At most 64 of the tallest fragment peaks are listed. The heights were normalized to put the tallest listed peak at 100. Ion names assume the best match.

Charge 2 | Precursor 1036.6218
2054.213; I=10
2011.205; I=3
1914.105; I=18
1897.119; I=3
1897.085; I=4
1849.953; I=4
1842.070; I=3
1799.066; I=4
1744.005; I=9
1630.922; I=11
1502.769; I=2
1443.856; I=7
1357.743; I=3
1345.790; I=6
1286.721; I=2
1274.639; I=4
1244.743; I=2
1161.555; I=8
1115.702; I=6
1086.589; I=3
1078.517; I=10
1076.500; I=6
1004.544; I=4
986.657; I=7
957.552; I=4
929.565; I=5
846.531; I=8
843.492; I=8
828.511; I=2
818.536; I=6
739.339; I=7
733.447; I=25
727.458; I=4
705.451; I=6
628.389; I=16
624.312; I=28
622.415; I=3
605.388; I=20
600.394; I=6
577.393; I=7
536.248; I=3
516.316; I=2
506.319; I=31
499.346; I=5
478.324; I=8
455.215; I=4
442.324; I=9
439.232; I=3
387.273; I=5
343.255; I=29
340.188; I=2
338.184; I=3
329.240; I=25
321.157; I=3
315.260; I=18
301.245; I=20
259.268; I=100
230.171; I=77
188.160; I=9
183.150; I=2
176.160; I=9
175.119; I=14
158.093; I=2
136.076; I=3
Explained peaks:
158.093 → y1-NH3
175.119 → y1
230.171 → cleaved tag
301.245 → a1
329.240 → b1
387.273 → y3
442.324 → b2
499.346 → b3
516.316 → y4
600.394 → a4
628.389 → b4
727.458 → b5
828.511 → b6
843.492 → b11 2+
957.552 → b7
986.657 → y6
1086.589 → b8
1115.702 → y7
1244.743 → y8
1345.790 → y9
1443.856 → b9
1630.922 → y12
1744.005 → y13
1799.066 → b12
Ranking: {"[TMT6plex]-VLGEVTEEK[TMT6plex]LEIVR": "99%"}
Modifications: a TMT 6/10/11-plex tag on the N-terminus and a TMT 6/10/11-plex tag on K9
Precursor error: -0.2 ppm
Bond coverage: 13 of 13
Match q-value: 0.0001
Taxon: Bacillus subtilis
Measured neutral mass: 2071.229 Da
Stretches of unproven order: none
Probably mixed in: [TMT6plex]-LYVQIM[Oxidation]PLEDANTYR (2+), giving y2 338.184, y3 439.232, b2 506.319, b3 605.388, y5 624.312, b4 733.447, y6 739.339, b5 846.531, y9 1078.517

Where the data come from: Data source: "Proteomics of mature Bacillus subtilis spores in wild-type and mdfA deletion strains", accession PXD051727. In terms of species, the sample is from Bacillus subtilis PY79. Conditions of this sample: strain: PY79; material: mature spores; extract: high pH reversed-phase peptide fraction; fraction: 4. The sample was digested using trypsin. Instrument for these spectra: Orbitrap Fusion.